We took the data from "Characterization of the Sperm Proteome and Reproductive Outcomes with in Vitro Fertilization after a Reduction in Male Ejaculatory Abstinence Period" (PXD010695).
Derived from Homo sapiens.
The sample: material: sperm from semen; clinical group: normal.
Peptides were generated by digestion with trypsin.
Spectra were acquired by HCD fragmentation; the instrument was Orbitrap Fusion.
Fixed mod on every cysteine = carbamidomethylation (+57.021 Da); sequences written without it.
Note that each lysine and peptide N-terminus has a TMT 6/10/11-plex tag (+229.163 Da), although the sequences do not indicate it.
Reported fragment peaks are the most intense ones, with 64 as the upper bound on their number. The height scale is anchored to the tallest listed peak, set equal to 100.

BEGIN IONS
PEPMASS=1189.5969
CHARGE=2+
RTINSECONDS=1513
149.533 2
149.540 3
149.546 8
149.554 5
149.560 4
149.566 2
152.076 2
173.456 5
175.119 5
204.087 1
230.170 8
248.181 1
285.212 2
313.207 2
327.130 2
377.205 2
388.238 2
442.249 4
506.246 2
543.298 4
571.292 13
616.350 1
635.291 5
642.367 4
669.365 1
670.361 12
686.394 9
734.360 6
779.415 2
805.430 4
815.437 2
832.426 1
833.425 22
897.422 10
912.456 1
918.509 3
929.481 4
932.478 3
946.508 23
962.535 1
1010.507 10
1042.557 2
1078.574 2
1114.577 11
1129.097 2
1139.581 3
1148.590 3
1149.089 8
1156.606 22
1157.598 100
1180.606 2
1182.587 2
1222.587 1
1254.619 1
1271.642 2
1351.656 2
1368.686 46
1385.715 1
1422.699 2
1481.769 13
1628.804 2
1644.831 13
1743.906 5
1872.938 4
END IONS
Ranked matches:
1. M(ox)EEVYLPDNINEGQVQVR, almost certain, 99%
Formula: C99[13C]4H165N26[15N]O35S; Explained intensity: 79%; Bonds covered: 13 of 17; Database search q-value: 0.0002; Neutral mass: 2377.179 Da; Order not fixed by the main ion series: G13-V17
Fragment matches:
m/z 175.119: y1
m/z 686.394: y6
m/z 815.437: y7
m/z 929.481: y8
m/z 1042.557: y9
m/z 1156.606: y10
m/z 1271.642: y11
m/z 1368.686: y12
m/z 1481.769: y13
m/z 1644.831: y14
m/z 1743.906: y15
m/z 1872.938: y16
m/z 377.205: b1
m/z 506.246: b2
m/z 635.291: b3
m/z 734.360: b4
m/z 897.422: b5
m/z 1010.507: b6
m/z 1222.587: b8
m/z 669.365: y6-17
m/z 912.456: y8-17
m/z 1139.581: y10-17
m/z 1351.656: y12-17
m/z 442.249: b2-64
m/z 571.292: b3-64
m/z 670.361: b4-64
m/z 833.425: b5-64
m/z 946.508: b6-64
m/z 1385.715: b10-64
m/z 1628.804: b12-64
m/z 1157.598: parent-64^2+
m/z 327.130: internal PDN
m/z 230.170: tag ion